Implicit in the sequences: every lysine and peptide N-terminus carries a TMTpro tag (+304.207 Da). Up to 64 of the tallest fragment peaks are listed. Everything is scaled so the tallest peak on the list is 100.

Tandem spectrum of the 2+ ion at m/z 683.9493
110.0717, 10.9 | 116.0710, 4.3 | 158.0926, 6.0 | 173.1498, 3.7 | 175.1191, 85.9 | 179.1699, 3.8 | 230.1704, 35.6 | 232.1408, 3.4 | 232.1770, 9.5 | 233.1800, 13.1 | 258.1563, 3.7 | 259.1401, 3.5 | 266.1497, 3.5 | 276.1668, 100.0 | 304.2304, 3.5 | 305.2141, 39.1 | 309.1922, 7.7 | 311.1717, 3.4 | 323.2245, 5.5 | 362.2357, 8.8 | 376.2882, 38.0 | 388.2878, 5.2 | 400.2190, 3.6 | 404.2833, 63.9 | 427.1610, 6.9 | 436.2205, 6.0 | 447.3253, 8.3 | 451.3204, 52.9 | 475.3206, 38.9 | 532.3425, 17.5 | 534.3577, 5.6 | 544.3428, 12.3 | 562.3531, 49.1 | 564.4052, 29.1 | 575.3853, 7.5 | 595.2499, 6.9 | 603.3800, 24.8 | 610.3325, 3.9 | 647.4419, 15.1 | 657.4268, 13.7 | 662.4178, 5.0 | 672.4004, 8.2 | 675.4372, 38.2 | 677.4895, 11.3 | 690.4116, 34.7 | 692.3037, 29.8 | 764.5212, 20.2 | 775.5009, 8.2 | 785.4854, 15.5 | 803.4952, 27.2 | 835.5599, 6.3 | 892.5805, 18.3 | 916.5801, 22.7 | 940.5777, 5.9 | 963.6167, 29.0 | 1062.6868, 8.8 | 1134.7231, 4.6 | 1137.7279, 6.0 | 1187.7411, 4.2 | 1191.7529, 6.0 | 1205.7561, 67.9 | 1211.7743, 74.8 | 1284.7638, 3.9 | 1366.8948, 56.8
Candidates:
* VAGASLLK [0.99]
Modified residues: only the fixed ones | Elemental formula: C50[13C]14H113N11[15N]4O16 | Theoretical neutral mass: 1365.8841 Da | Mass error: -0.0 ppm | Bond coverage: 7 of 7 | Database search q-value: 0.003 | Species: Homo sapiens | Neutral mass: 1365.884 Da
Assignments:
y1+ 451.3204
y2+ 564.4052
y3+ 677.4895
y4+ 764.5212
y5+ 835.5599
y6+ 892.5805
y7+ 963.6167
b1+ 404.2833
b2+ 475.3206
b3+ 532.3425
b4+ 603.3800
b5+ 690.4116
b6+ 803.4952
b7+ 916.5801
b5-H2O+ 672.4004
b6-H2O+ 785.4854
a1+ 376.2882
a2+ 447.3253
a4+ 575.3853
a5+ 662.4178
a6+ 775.5009
precursor-NH3++ 675.4372
precursor+ 1366.8948
whole tag 305.2141

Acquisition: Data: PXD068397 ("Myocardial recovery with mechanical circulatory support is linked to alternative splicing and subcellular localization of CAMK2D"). Taxon: Homo sapiens. For digestion, trypsin was used. MS/MS acquired on Q Exactive HF-X. Charge deconvolution was applied to those fragments whose charge was readable.